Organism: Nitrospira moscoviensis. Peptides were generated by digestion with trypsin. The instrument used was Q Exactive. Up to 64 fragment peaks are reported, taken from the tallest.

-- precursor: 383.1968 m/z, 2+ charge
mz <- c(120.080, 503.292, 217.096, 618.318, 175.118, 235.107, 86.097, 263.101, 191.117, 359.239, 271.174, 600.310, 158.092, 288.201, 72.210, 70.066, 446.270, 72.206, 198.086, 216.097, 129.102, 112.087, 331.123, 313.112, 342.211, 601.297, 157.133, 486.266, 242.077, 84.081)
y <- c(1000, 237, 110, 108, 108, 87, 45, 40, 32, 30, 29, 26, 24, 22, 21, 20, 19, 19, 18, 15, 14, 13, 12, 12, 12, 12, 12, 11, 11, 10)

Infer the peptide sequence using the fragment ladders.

Precursor m/z 383.1968 at 2+ works out to 764.379 Da neutral mass.

y-ion series, C-terminus onward, starting at 19.018 (water plus a proton):
y1 175.118: +156.100 = R
y2 288.201: +113.083 = L/I
y3 359.239: +71.038 = A
y4 446.270: +87.031 = S
y5 503.292: +57.022 = G
y6 618.318: +115.026 = D
From the last y ion to the intact peptide (MH+): 147.07 = F

The peptide comes out as FDGSALR, calculated mass 764.382 Da. Caveat: nothing in these steps tells L from I.

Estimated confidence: 99%
Fragment ions: imm(L/I) = 86.097; imm(R-17) = 112.087; imm(F) = 120.080; y1-17 = 158.092; y1 = 175.118; int(GSA-18) = 198.086; int(GSA) = 216.097; a2 = 235.107; b2 = 263.101; y2-17 = 271.174; y2 = 288.201; int(DGSA) = 331.123; y3-17 = 342.211; y3 = 359.239; y4 = 446.270; y5-17 = 486.266; y5 = 503.292; y6-18 = 600.310; y6-17 = 601.297; y6 = 618.318